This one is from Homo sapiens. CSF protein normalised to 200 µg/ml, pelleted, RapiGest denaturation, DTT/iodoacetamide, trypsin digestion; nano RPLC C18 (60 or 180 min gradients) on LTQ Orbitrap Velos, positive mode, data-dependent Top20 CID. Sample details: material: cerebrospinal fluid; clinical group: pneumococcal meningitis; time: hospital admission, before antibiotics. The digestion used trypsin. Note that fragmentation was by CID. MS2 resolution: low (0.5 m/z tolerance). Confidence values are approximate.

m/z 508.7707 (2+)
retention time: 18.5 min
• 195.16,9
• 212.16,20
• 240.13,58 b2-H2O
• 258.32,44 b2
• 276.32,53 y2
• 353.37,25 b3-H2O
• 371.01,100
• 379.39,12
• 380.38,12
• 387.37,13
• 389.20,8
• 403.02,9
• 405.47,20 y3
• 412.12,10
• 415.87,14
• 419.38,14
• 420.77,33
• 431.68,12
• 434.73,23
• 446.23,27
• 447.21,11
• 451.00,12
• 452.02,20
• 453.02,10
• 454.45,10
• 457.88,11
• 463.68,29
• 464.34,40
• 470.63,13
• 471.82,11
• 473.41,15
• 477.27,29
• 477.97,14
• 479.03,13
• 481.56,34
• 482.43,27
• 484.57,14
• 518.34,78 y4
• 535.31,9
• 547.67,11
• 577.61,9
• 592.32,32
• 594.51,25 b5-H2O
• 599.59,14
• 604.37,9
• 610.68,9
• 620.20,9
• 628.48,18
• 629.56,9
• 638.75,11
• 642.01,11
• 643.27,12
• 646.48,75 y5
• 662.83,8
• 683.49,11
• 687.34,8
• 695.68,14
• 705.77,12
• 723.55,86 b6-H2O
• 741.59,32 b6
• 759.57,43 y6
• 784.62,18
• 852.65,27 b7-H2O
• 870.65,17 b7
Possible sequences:
1. [Carbamidomethyl]-EALKLEEK, 0.65
2. E[Carbamidomethyl]ALKLEEK, 0.25
The site of the modification is ambiguous.
Species: Homo sapiens